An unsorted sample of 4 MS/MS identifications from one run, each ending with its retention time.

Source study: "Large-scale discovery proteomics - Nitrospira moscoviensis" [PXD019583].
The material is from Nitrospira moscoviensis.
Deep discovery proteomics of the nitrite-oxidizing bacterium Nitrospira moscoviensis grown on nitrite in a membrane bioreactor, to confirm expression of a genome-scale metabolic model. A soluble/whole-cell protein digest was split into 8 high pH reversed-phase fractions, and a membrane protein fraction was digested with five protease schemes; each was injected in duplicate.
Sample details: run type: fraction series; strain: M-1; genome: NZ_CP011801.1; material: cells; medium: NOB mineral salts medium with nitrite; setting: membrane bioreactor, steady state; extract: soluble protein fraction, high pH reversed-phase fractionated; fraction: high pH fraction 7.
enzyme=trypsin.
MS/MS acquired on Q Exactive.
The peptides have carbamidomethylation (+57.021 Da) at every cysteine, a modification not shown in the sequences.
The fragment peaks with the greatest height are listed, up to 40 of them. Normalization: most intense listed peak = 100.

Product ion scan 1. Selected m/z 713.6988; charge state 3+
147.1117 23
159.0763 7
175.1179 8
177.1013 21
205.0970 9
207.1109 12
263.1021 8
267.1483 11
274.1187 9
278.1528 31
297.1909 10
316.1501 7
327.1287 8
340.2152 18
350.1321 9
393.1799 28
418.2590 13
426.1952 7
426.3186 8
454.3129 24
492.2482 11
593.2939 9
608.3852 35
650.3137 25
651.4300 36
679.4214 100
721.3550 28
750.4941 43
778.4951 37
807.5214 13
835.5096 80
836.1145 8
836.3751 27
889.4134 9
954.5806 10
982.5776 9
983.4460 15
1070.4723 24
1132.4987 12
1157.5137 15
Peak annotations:
y1+ +K 147.11
y2+ +M 278.15
y3+ +D 393.18
y4+ +V 492.25
y5+ +T 593.29
y6+ +G 650.31
y7+ +A 721.36
y8+ +D 836.38
y9+ +F 983.45
y10+ +S 1070.47
y11+ +S 1157.51
b4+ 454.31
b6+ +PG 608.39
b7+ +A 679.42
b7++ 340.22
b8+ +V 778.50
b9+ +G 835.51
b9++ 418.26
b10+ +F 982.58
a4+ 426.32
a7+ 651.43
a8+ 750.49
a9+ 807.52
a10+ 954.58
internal GT 159.08
internal GF-CO 177.10
internal GF 205.10
internal FD 263.10
internal TVD 316.15
internal SFD 350.13
Matches:
1) RLLAPGAVGFSSFDAGTVDMK (99%)
Elution time: 76.3 minutes

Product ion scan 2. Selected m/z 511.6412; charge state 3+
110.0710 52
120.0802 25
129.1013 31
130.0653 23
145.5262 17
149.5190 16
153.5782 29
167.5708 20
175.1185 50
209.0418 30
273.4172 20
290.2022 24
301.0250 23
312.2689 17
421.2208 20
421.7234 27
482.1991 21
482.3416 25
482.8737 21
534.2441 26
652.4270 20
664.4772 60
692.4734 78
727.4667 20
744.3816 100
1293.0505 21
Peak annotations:
y1+ +R 175.12
y4+ +TEE 534.24
y6+ +PL 744.38
y7++ +P 421.22
b4+ 482.34
b5++ +P 290.20
b6+ +L 692.47
a6+ 664.48
Matches:
1) IIRVPLPPLTEER (99%)
Elution time: 60.9 minutes

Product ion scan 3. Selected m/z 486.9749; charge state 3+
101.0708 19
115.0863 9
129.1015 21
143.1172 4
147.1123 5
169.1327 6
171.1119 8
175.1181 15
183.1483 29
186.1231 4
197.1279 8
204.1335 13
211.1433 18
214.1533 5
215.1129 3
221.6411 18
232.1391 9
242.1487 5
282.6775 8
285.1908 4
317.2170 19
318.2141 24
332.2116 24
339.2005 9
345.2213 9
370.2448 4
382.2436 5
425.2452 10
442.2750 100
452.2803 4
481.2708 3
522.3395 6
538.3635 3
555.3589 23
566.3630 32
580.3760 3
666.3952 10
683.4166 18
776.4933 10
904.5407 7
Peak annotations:
y1+ +R 175.12
y2+ +G 232.14
y3+ +I 345.22
y4+ +P 442.28
y4++ 221.64
y5+ +I 555.36
y6+ +Q 683.42
b2+ +LG 171.11
b3+ +A 242.15
b4+ +K 370.24
b6+ +PV 566.36
b7++ +P 332.21
b8+ +I 776.49
y2-NH3+ 215.11
y4-NH3+ 425.25
y6-NH3+ 666.40
a2+ 143.12
a3+ 214.15
internal PV-CO 169.13
internal PI-CO 183.15
internal PV 197.13
internal PI 211.14
internal PIQ 339.20
immonium Q 101.07
Matches:
1) LGAKPVPIQIPIGR (99%)
Elution time: 54.6 minutes

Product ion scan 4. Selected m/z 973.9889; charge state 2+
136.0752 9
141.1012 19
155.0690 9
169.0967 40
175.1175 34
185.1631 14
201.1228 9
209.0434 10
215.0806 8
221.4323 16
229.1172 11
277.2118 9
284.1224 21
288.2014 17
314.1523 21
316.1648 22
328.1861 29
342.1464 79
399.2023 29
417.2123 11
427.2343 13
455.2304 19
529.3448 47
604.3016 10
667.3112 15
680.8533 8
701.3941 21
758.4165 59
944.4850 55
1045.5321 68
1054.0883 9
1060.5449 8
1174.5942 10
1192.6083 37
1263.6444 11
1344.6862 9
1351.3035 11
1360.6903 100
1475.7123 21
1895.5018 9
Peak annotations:
y1+ +R 175.12
y2+ +L 288.20
y4+ +QL 529.34
y6+ +GD 701.39
y7+ +G 758.42
y8+ +W 944.49
y9+ +T 1045.53
y10+ +F 1192.61
y11+ +A 1263.64
y12+ +P 1360.69
y12++ 680.85
y13+ +D 1475.71
y10-H2O+ 1174.59
internal PA-CO 141.10
internal PA 169.10
internal ID-CO 201.12
internal ID 229.12
internal DPA 284.12
internal PAF 316.16
internal VID 328.19
internal PAFT 417.21
Matches:
1) CVVIDPAFTWGGDQLLR (99%)
Elution time: 105.8 minutes